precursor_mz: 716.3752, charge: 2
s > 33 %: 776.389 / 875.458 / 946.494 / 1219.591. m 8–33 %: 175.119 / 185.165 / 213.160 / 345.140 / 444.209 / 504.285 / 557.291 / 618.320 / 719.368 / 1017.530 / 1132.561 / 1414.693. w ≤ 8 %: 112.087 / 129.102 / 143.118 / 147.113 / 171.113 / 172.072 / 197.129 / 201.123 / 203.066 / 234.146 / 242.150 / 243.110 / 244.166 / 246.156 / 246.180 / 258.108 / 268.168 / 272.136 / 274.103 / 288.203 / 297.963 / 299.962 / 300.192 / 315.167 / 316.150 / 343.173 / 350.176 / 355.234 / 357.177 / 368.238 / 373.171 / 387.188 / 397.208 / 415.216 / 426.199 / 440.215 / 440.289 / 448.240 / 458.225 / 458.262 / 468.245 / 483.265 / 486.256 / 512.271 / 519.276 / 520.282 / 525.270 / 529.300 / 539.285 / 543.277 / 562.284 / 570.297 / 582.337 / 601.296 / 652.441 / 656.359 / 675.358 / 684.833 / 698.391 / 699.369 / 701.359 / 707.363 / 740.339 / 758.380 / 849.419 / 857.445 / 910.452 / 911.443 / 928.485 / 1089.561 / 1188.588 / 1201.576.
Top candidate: VISDAAVGTPATSSR
Confidence in the match: almost certain, 99%
Monoisotopic mass: 1430.7365 Da
Error: -0.5 ppm
From protein: Nuclear pore complex protein Nup136c (NbNup136c, W6JJB1)
Observed mass: 1430.736 Da
Fragment annotation:
mz,ion
112.09,Imm-R-NH3
143.12,int. AV-CO
171.11,int. AV
175.12,y1
185.17,a2
201.12,int. IS
203.07,int. SD
213.16,b2
242.15,int. AAV
258.11,int. DAA
274.10,int. SDA
300.19,b3
316.15,int. ISD
345.14,int. SDAA
357.18,int. DAAV
387.19,int. ISDA
397.21,b4-H2O
415.22,b4
444.21,int. PATSS
458.26,a5
468.25,b5-H2O
486.26,b5
529.30,a6
539.29,b6-H2O
557.29,b6
601.30,y6-NH3
618.32,y6
656.36,b7
701.36,y7-H2O
707.36,prec-H2O^2
719.37,y7
758.38,y8-H2O
776.39,y8
857.45,y9-H2O
875.46,y9
928.49,y10-H2O
946.49,y10
1017.53,y11
1132.56,y12
1201.58,y13-H2O
1219.59,y13

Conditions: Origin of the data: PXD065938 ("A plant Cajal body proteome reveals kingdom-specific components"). Sample origin: Nicotiana benthamiana. Sample conditions: material: leaf nuclear fractions and isolated Cajal bodies; extract: fluorescence-activated sorted nuclei and particles, crosslink reversed; method: label-free, Orbitrap Exploris 480, top20 HCD; pooled peak list. Proteins were cut into peptides with trypsin. Fragment m/z values are singly charged equivalents where a charge could be assigned, and as recorded otherwise.